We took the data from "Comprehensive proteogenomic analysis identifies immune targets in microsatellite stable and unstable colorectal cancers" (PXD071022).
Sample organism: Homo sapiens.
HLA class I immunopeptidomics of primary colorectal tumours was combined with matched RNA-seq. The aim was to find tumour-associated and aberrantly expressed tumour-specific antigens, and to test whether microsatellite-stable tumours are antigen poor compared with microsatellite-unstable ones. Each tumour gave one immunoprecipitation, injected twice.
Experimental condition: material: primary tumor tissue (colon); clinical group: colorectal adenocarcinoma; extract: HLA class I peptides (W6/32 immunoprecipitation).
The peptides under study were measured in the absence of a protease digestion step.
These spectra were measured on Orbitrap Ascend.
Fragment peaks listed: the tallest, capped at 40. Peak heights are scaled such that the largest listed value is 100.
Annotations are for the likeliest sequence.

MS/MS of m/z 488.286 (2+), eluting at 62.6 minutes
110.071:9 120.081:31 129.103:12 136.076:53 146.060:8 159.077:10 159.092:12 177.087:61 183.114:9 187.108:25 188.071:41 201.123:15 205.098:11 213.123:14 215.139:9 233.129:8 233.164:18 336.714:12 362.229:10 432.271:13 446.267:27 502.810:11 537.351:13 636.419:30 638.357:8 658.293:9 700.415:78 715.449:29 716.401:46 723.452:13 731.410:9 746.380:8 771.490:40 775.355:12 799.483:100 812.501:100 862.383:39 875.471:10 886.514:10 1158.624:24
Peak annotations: 177.09 [y2], 715.45 [y7], 812.50 [y8], 700.42 [b6], 799.48 [b7], 886.51 [b8], 159.08 [y2-H2O], 233.13 [a2], 771.49 [a7], 187.11 [internal VS], 537.35 [internal PVRLA], 636.42 [internal PVRLAV], 136.08 [immonium Y]
Potential peptides:
* YPVRLAVSA (0.99)
PTMs: none
Monoisotopic mass: 974.5549 Da
Intensity explained: 56%
Cleavages seen: 5 of 8
Protein match: mRNA (2'-O-methyladenosine-N(6)-)-methyltransferase (PCIF1, Q9H4Z3)
Location: 405-413
Precursor neutral mass: 974.557 Da
Order not shown by the fragments: V3-A6